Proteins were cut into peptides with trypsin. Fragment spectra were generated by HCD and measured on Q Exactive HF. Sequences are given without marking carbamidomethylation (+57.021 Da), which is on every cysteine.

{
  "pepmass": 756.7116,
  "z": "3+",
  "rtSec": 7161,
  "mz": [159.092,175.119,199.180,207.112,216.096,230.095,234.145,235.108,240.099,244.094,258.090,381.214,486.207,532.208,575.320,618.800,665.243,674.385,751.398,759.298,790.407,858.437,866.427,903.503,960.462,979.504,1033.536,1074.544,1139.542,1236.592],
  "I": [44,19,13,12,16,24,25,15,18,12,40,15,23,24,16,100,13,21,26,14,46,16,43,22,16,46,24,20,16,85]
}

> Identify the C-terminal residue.
K, that is, lysine.

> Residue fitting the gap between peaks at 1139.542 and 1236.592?
The gap amounts to 97.050; the matching residue is proline (P) at residue mass 97.053.

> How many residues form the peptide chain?
Peptide length = 19 residues.

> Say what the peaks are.
y2 +SK	234.145
y3 +F	381.214
y6 +QEL	751.398
y7 +D	866.427
y8 +L	979.504
y9 +C	1139.542
y10 +P	1236.592
y10 2+	618.800
b7	790.407
internal-FS-CO	207.112
internal-DQ-CO	216.096
internal-PC-CO	230.095
internal-FS	235.108
internal-DQ	244.094
internal-PC	258.090

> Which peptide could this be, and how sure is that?
IKQFSDALEPCLDQELFSK
Match confidence: secure

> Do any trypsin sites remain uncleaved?
Count: 1. Location: after K2.

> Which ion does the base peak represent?
m/z 618.800 is assigned as y10 2+, that is, the last 10 residues (PCLDQELFSK), charge 2+.